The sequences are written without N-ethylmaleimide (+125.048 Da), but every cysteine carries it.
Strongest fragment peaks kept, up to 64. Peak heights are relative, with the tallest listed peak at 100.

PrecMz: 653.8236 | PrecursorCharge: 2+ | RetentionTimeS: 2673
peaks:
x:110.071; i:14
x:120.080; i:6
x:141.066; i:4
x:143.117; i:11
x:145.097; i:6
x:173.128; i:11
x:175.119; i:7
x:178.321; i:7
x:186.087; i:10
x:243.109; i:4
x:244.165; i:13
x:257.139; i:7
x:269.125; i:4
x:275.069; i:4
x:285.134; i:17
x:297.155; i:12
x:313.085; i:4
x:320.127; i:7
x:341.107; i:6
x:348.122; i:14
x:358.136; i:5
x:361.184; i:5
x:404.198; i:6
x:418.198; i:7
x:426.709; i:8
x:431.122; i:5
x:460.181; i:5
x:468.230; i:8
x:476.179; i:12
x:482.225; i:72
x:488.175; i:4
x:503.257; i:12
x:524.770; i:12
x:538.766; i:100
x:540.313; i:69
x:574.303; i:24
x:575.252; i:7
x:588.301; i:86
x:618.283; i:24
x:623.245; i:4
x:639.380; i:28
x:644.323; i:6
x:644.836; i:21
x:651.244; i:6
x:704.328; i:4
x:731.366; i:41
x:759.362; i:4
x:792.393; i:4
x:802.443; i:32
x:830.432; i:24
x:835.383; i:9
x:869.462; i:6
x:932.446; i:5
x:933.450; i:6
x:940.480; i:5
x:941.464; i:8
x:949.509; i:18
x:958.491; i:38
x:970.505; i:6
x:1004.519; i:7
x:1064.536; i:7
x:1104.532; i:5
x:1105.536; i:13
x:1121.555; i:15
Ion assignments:
- y2 +PK, 244.165
- y5 +PAQ, 540.313
- y6 +V, 639.380
- y7 +Y, 802.443
- y8 +F, 949.509
- y9 +D, 1064.536
- y10 +G, 1121.555
- b2 +AN, 186.087
- b3 +G, 243.109
- b4 +D, 358.136
- y10-NH3, 1104.532
- b4-NH3, 341.107
- b5-NH3, 488.175
- b6-NH3, 651.244
- internal PAQ, 297.155
- immonium F, 120.080
Peptide candidates:
1. ANGDFYVPAQPK | 99%
Mods: none; Calculated mass: 1305.6354 Da; Precursor mass error: -2.1 ppm; Intensity explained: 25%; Neutral mass: 1305.633 Da

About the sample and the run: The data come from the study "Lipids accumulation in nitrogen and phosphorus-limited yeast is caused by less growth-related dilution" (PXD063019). Species in the dataset: Yarrowia lipolytica and Rhodotorula toruloides. Sample details: strain: IFO0880; material: cells; method: label-free data-dependent acquisition, Orbitrap Fusion Lumos. Digested with trypsin. Fragmentation technique: HCD.